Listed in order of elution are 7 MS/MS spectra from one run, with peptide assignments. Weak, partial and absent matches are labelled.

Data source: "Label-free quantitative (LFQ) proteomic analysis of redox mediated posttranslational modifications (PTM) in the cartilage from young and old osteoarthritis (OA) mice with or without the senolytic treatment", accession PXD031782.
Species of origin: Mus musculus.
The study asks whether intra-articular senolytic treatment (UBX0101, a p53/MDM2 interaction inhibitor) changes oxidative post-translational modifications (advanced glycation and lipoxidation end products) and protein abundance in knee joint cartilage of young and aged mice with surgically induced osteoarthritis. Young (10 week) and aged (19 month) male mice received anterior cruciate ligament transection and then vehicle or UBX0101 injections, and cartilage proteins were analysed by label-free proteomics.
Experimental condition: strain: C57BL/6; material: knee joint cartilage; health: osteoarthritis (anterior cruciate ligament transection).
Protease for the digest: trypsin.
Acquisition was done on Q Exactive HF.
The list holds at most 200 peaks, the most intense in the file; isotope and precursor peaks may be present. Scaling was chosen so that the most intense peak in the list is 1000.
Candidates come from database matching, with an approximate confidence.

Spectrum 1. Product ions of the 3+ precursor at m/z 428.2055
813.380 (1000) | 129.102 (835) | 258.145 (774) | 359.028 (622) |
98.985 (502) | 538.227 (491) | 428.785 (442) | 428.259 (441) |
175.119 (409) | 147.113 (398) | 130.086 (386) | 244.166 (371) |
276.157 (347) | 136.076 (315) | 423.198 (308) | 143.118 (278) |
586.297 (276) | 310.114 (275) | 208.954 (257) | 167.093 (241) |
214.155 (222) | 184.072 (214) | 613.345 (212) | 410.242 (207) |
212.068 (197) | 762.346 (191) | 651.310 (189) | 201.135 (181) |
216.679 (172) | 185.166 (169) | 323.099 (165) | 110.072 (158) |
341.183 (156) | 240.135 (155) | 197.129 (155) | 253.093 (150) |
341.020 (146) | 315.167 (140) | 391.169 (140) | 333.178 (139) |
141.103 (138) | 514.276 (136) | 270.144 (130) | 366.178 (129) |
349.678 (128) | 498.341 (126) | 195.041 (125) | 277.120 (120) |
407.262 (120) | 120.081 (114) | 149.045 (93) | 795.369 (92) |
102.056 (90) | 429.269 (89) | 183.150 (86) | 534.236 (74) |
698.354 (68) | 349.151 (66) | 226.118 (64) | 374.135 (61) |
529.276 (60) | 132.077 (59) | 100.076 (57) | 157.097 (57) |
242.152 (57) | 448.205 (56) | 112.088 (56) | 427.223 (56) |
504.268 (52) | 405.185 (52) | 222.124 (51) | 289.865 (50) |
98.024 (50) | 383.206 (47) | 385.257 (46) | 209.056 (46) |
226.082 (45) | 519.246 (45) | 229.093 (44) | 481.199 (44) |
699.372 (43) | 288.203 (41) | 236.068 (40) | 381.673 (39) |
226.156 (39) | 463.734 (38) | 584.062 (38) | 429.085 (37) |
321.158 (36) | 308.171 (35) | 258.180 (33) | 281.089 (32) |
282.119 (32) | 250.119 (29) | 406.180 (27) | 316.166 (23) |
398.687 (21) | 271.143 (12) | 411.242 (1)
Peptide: NNQIDH(+57.02)IDEK (prob. 0.55); alternatively NNQIDHIDE(+57.02)K (prob. 0.15); alternatively NNQIDHID(+57.02)EK (prob. 0.05)
Measured neutral mass: 1281.595 Da
Peak labels, assuming the first: 102.06 immonium E, 110.07 immonium H, 129.10 y1-H2O, 130.09 y1-NH3, 147.11 y1, 212.07 b2-NH3, 229.09 b2, 258.15 y2-H2O, 276.16 y2, 349.68 y5^2, 423.20 internal-IDH(+57.02), 463.73 y7^2, 504.27 y4, 519.25 y8-NH3^2, 538.23 internal-DH(+57.02)ID, 698.35 y5, 795.37 y6-H2O, 813.38 y6

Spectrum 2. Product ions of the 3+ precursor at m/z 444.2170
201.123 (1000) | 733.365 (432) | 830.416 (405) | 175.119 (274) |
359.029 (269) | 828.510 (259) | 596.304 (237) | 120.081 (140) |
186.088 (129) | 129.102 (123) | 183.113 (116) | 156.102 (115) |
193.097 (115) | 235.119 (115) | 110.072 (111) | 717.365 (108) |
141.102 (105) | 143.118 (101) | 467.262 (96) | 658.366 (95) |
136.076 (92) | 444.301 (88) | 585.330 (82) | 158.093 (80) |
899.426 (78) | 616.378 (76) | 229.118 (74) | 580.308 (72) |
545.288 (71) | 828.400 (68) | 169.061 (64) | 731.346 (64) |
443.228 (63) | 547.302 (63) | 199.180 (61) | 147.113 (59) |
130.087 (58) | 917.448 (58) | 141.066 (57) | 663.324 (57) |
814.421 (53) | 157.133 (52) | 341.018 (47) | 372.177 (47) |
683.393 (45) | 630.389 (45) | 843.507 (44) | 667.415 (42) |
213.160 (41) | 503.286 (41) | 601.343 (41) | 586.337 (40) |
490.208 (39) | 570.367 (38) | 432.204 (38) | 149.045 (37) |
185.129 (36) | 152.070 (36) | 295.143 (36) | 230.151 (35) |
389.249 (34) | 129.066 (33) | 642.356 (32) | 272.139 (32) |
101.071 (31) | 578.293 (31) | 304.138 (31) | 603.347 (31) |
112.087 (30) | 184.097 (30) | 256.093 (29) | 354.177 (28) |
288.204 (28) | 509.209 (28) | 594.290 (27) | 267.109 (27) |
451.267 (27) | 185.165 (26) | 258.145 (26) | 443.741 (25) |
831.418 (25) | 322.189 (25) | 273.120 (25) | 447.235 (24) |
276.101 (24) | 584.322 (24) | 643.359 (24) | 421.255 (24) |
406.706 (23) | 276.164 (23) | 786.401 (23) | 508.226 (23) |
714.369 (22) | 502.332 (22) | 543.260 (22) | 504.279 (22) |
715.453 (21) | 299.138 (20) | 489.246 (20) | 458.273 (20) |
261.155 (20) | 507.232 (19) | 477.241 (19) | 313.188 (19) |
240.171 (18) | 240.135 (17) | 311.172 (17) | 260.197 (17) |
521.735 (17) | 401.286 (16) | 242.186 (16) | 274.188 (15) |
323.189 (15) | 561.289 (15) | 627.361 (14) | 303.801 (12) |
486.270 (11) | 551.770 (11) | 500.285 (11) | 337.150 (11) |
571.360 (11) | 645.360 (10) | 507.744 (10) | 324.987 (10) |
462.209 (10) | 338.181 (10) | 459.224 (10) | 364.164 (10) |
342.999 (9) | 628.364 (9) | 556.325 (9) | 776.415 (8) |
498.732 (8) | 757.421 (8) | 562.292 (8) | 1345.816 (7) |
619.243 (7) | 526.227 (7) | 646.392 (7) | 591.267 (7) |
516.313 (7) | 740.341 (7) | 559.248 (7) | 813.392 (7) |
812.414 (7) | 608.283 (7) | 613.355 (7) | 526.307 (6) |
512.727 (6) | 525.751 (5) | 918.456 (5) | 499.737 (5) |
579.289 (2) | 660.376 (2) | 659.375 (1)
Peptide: unassigned
Measured neutral mass: 1329.629 Da

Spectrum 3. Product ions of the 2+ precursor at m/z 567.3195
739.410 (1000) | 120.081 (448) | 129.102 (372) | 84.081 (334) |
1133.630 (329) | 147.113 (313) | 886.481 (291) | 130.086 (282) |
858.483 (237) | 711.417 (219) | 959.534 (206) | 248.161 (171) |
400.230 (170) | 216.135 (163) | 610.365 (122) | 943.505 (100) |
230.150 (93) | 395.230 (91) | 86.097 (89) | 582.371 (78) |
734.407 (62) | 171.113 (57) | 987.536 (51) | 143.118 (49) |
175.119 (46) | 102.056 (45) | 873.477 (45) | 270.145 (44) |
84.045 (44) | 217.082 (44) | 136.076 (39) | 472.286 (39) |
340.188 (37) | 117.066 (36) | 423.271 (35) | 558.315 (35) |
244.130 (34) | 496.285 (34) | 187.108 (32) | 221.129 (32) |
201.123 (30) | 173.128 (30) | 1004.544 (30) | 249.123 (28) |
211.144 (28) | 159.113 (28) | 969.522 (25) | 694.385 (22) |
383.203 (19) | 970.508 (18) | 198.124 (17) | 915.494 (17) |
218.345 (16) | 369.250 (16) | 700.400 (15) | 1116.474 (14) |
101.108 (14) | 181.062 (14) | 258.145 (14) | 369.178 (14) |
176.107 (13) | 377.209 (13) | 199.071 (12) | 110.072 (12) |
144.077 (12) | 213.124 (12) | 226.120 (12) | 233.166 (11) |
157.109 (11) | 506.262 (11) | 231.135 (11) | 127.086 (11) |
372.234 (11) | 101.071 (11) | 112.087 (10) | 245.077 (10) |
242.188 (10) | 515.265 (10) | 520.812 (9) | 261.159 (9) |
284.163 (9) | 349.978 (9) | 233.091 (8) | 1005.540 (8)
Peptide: (+57.02)-SVRPLEFTK (prob. 0.75)
Measured neutral mass: 1132.624 Da
Peak labels: 84.05 immonium E-H2O, 84.08 immonium K-NH3, 86.10 immonium L/I, 101.11 immonium K, 102.06 immonium E, 112.09 immonium R-NH3, 117.07 a1, 120.08 immonium F, 129.10 y1-H2O, 130.09 y1-NH3, 147.11 y1, 211.14 internal-PL, 216.14 a2, 221.13 internal-FT-CO, 226.12 b2-H2O, 230.15 y2-H2O, 231.14 y2-NH3, 244.13 b2, 248.16 y2, 249.12 internal-FT, 340.19 internal-PLE, 372.23 a3, 383.20 b3-NH3, 395.23 y3, 400.23 b3, 496.29 internal-RPLE, 506.26 y4-H2O, 558.32 p-H2O^2, 582.37 a5, 610.37 b5, 711.42 a6, 734.41 y6, 739.41 b6, 858.48 a7, 873.48 y7-NH3, 886.48 b7, 959.53 a8, 969.52 b8-H2O, 970.51 b8-NH3, 987.54 b8, 1133.63 p

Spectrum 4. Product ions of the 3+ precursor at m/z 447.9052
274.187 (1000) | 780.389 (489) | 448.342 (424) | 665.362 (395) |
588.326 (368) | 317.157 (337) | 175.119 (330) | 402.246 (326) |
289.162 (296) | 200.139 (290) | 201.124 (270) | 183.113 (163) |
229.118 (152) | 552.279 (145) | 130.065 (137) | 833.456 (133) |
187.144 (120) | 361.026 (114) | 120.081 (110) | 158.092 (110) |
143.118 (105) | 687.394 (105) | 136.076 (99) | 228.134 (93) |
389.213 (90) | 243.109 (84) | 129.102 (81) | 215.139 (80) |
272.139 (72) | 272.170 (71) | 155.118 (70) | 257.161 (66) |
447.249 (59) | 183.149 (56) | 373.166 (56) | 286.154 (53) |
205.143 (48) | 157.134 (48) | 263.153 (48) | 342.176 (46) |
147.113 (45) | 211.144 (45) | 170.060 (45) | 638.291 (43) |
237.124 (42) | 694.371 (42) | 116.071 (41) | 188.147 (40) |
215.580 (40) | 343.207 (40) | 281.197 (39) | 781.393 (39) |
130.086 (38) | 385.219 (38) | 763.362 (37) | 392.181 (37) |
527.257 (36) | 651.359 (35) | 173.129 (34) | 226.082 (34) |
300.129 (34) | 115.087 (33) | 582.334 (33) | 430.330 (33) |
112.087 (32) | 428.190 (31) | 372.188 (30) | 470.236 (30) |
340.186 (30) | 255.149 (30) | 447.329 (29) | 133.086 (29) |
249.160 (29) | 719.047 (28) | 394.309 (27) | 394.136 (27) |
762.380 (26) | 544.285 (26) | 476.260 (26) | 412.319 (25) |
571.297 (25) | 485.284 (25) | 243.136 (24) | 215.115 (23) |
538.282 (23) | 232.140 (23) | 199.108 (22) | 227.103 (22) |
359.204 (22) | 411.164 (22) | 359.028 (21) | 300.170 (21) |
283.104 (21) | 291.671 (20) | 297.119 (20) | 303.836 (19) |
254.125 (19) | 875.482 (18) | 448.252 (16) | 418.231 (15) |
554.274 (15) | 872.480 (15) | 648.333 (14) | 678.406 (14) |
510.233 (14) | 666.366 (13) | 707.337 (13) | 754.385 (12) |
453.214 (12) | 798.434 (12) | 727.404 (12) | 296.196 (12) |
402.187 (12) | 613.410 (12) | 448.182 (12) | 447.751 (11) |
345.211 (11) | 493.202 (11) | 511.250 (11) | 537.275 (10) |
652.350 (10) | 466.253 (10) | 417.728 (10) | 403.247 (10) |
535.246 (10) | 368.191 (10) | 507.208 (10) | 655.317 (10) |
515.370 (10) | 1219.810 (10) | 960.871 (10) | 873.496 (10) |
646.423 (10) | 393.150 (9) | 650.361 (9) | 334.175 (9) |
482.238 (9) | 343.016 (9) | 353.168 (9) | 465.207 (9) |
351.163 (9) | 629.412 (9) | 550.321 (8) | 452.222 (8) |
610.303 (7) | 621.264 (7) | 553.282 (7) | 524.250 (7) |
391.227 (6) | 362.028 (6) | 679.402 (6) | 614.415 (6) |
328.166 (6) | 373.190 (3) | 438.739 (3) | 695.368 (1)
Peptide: (+57.02)-GINQGQVWIGGR (prob. 0.70)
Measured neutral mass: 1340.694 Da
Peak labels: 112.09 immonium R-NH3, 158.09 y1-NH3, 175.12 y1, 200.14 a2, 215.12 y2-NH3, 228.13 b2, 232.14 y2, 272.14 y3-NH3, 286.15 y5-NH3^2, 289.16 y3, 300.13 internal-NQG, 342.18 b3, 385.22 y4-NH3, 402.25 y4, 403.25 y4 M+1, 428.19 internal-NQGQ, 452.22 b4-H2O, 470.24 b4, 510.23 b5-NH3, 527.26 b5, 571.30 y5-NH3, 588.33 y5, 638.29 b6-NH3, 655.32 b6, 687.39 y6, 754.39 b7, 872.48 y8

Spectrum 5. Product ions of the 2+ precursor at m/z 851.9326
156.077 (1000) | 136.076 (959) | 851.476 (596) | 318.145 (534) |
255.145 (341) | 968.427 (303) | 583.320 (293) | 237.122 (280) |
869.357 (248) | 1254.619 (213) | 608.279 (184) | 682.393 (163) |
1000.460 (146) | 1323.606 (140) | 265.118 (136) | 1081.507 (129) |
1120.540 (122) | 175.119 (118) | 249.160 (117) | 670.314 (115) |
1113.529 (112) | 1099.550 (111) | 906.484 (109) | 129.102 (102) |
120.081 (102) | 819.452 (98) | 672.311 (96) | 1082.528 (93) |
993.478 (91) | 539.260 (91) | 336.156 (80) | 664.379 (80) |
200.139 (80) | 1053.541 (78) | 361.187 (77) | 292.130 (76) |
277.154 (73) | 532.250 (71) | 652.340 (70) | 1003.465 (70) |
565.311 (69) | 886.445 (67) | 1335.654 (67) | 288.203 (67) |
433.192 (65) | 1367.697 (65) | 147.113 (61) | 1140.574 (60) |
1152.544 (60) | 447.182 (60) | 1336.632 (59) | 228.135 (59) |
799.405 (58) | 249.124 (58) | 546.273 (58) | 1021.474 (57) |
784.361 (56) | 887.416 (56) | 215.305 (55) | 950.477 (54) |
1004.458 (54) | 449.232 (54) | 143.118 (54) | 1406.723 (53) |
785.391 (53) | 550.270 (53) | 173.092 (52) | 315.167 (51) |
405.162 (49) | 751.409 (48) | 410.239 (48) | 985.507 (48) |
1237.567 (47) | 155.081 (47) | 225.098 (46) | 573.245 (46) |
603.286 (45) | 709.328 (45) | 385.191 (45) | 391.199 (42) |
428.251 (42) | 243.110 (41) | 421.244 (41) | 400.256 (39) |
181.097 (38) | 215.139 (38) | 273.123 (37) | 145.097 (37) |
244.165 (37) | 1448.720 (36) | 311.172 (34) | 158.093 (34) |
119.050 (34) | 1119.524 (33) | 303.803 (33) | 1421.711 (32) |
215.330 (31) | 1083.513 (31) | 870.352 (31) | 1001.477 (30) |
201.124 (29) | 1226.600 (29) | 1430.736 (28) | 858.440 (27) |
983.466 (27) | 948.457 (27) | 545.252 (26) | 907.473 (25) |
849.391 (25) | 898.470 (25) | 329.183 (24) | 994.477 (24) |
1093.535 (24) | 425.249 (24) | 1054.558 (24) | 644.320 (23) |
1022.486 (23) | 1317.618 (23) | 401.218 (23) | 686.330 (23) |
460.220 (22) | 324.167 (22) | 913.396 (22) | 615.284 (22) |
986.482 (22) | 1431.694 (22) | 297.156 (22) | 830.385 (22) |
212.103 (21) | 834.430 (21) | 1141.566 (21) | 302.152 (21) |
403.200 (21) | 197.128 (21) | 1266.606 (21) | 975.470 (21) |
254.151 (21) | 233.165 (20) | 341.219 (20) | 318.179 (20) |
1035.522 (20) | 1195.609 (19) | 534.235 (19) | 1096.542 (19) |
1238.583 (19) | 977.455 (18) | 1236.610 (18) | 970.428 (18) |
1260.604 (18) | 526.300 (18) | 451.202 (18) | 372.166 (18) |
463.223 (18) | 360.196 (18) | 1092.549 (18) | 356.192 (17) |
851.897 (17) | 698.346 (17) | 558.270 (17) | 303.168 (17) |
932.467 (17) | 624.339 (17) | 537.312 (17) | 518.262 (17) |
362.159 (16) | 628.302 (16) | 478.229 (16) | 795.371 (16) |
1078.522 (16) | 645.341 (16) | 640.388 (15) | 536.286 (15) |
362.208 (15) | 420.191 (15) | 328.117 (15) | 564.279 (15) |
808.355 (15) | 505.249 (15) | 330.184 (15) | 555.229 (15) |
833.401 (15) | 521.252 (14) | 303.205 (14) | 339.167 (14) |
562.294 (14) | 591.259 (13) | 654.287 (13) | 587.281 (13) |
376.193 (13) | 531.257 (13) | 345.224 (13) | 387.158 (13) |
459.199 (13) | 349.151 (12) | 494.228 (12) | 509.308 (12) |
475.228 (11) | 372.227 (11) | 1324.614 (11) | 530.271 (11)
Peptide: ATYLNSFSHVGTGIVH (prob. 0.99)
Cleavages seen: 14 of 15
Protein match: Collagen alpha-2(VI) chain (Col6a2, Q02788)
Measured neutral mass: 1701.851 Da
Peak labels: 120.08 immonium F, 136.08 immonium Y, 145.10 a2, 155.08 b2-H2O, 156.08 y1, 173.09 b2, 200.14 internal-LN-CO, 225.10 internal-SH, 228.14 internal-LN, 237.12 internal-TY-CO, 249.16 internal-YL-CO, 255.15 y2, 265.12 internal-TY, 277.15 internal-YL, 297.16 internal-LNS-H2O, 315.17 internal-LNS, 318.15 b3-H2O, 324.17 internal-SHV, 329.18 internal-GTGI, 336.16 b3, 349.15 internal-NSF, 372.17 internal-FSH, 391.20 internal-YLN, 401.22 y8-H2O^2, 421.24 a4, 425.25 y4, 449.23 b4, 459.20 internal-SFSH, 478.23 internal-YLNS, 526.30 y5, 565.31 y6-H2O, 583.32 y6, 664.38 y7-H2O, 682.39 y7, 819.45 y8, 906.48 y9, 993.48 a9, 994.48 a9 M+1, 1003.47 b9-H2O, 1021.47 b9, 1022.49 b9 M+1, 1035.52 y10-H2O, 1053.54 y10, 1092.55 a10, 1120.54 b10, 1140.57 y11, 1236.61 y12-H2O, 1254.62 y12, 1260.60 b12-H2O, 1317.62 b13-H2O, 1335.65 b13, 1367.70 y13, 1431.69 b14-NH3, 1448.72 b14

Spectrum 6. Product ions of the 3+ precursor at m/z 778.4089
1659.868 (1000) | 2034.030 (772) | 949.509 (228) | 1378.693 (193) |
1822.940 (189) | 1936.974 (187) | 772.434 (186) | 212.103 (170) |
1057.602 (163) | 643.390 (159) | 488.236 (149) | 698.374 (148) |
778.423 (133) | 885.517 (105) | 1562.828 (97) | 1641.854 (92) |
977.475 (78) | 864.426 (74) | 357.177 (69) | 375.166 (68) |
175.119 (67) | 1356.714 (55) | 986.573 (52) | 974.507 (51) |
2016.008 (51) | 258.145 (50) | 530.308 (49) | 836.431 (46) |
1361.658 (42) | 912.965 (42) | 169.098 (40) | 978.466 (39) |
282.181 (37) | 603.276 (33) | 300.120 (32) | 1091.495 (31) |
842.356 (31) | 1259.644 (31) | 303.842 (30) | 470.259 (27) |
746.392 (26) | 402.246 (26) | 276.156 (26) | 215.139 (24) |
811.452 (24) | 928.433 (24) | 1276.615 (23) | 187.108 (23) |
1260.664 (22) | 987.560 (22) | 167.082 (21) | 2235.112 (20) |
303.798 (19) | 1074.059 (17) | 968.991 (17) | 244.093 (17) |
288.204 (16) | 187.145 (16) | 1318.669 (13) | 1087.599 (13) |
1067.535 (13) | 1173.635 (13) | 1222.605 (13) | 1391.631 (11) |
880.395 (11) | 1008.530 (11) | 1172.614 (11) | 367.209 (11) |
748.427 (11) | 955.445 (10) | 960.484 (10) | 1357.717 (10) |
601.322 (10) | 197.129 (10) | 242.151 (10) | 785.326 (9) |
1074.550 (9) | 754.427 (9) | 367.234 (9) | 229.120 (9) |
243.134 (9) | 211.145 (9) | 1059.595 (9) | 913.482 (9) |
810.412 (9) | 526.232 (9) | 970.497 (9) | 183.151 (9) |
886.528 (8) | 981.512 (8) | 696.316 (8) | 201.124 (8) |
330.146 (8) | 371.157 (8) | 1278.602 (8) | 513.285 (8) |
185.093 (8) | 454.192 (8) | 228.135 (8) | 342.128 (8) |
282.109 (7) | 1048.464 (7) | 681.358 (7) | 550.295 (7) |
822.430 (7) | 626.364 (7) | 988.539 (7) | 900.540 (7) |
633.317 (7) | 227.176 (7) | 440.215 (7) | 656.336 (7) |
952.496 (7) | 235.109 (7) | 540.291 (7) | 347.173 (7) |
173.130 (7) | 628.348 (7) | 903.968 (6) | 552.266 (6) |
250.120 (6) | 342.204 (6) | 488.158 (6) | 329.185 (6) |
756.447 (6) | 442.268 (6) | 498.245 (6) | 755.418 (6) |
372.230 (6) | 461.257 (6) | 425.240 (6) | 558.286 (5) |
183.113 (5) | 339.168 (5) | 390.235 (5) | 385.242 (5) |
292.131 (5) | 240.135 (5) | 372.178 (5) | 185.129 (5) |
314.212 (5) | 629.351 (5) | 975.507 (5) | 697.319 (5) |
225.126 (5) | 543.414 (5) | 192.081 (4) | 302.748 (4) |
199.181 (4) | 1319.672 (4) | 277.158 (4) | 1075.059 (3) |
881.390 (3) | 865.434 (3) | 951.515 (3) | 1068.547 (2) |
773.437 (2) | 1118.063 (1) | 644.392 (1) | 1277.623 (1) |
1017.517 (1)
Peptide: none found
Measured neutral mass: 2332.205 Da

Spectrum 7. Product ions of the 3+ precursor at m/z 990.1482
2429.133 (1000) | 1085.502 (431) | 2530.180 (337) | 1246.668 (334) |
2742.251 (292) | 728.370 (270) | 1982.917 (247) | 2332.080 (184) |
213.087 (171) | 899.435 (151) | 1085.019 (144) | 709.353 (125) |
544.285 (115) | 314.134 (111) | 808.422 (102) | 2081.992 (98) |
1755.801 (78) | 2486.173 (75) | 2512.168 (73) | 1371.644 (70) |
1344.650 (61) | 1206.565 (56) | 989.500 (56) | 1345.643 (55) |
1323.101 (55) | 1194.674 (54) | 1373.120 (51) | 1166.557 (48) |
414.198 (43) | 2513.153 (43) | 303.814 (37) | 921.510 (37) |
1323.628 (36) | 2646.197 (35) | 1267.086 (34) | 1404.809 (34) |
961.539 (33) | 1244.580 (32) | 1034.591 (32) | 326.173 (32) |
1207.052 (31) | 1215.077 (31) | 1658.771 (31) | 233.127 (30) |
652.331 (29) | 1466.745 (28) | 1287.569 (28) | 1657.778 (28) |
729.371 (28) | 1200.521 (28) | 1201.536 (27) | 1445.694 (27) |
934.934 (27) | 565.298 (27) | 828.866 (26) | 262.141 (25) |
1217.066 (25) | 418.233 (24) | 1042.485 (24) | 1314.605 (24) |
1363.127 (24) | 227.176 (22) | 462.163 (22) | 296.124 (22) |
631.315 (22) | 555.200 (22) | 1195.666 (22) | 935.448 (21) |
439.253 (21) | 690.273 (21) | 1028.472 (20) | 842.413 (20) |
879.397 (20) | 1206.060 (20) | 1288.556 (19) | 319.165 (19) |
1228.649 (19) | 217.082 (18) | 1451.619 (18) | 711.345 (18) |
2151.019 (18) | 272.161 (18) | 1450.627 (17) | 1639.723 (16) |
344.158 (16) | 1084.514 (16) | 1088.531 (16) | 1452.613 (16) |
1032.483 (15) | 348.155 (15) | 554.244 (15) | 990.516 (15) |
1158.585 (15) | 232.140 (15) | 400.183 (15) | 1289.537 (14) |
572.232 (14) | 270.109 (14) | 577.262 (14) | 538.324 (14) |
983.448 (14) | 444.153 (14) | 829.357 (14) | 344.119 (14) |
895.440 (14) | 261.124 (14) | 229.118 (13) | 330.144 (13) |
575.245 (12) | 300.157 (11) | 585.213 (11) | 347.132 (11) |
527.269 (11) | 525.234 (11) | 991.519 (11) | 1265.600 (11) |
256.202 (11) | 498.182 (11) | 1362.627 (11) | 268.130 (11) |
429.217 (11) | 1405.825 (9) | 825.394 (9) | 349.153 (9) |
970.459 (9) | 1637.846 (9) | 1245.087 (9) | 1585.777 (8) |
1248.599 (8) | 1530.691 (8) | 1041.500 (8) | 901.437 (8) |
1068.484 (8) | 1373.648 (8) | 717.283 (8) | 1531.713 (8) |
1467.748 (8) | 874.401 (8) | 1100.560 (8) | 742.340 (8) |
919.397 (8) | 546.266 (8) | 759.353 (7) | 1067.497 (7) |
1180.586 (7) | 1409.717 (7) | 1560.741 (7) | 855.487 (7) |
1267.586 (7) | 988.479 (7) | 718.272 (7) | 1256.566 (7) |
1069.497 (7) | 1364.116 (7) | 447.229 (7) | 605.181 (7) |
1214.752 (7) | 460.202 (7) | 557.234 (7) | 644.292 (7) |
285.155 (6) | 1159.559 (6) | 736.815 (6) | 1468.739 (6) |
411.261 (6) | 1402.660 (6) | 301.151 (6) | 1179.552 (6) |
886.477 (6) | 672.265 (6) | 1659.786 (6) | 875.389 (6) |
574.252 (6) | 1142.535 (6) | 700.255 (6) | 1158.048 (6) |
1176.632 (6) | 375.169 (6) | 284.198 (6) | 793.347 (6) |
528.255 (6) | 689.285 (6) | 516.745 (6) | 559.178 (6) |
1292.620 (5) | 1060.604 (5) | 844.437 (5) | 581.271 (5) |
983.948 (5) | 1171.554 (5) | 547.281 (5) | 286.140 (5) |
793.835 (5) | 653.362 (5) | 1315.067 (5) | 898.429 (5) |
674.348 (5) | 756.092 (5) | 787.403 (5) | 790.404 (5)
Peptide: no peptide assigned
Measured neutral mass: 2967.423 Da